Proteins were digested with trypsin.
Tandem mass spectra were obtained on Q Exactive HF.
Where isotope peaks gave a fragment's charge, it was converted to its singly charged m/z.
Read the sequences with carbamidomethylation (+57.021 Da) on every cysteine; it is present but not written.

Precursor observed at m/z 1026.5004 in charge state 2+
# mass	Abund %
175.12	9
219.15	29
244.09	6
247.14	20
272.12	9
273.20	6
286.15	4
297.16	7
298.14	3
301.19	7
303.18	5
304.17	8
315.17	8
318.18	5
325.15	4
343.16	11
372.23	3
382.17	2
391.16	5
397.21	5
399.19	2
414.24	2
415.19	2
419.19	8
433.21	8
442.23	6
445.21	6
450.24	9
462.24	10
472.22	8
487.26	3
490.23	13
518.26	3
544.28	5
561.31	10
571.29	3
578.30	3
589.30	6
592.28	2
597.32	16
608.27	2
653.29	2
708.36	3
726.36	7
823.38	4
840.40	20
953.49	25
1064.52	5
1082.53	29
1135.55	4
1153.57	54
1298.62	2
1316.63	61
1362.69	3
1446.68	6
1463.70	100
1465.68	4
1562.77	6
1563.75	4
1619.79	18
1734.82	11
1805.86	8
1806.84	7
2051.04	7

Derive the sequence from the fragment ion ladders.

For the precursor at m/z 1026.5004 in charge state 2+, the neutral mass is 2050.986 Da.

y series (read from the C-terminus; start 19.018, water plus a proton):
y1 175.12: +156.10 = R
y2 303.18: +128.06 = Q
y3 450.24: +147.06 = F
y4 597.32: +147.08 = F
y5 726.36: +129.04 = E
y6 840.40: +114.04 = N
y7 953.49: +113.09 = L/I
y8 1082.53: +129.04 = E
y9 1153.57: +71.04 = A
y10 1316.63: +163.06 = Y
y11 1463.70: +147.07 = F
y12 1562.77: +99.07 = V
y13 1619.79: +57.02 = G
y14 1734.82: +115.03 = D
y15 1805.86: +71.04 = A
Subtracting the last y ion from MH+: 246.13 = a gap consistent with F + V

From the N-terminus, the b series, with one proton (1.007) as its origin:
b2 247.14: +246.13 = a gap consistent with F + V
b3 318.18: +71.04 = A
b4 433.21: +115.03 = D
b5 490.23: +57.02 = G
b6 589.30: +99.07 = V

So far the sequence reads <246.13>ADGVFYAELNEFFQR, with masses in place of the unread parts. I and L are not distinguished.

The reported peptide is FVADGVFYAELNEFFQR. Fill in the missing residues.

Gap 246.13 -> FV (246.137)
The whole peptide comes to 2050.979 Da, against 2050.986 measured.

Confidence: very high
Fragment annotation: y11+ (1463.70); y10+ (1316.63); y9+ (1153.57); y8+ (1082.53); a2+ (219.15); y7+ (953.49); b2+ (247.14); y6+ (840.40); y13+ (1619.79); y4+ (597.32); b5+ (490.23); y14+ (1734.82); internal-VADG (343.16); a5+ (462.24); a6+ (561.31); y3+ (450.24); internal-DGV (272.12); y1+ (175.12); internal-GVF (304.17); y15+ (1805.86); internal-DGVF (419.19); b4+ (433.21); b5-H2O+ (472.22); y5+ (726.36); b6+ (589.30); y11-NH3+ (1446.68); internal-NE (244.09); y12+ (1562.77); b3+ (318.18); y2+ (303.18); y8-H2O+ (1064.52); y9-H2O+ (1135.55); y6-NH3+ (823.38); b6-H2O+ (571.29); y10-H2O+ (1298.62); b4-H2O+ (415.19); internal-FYA (382.17)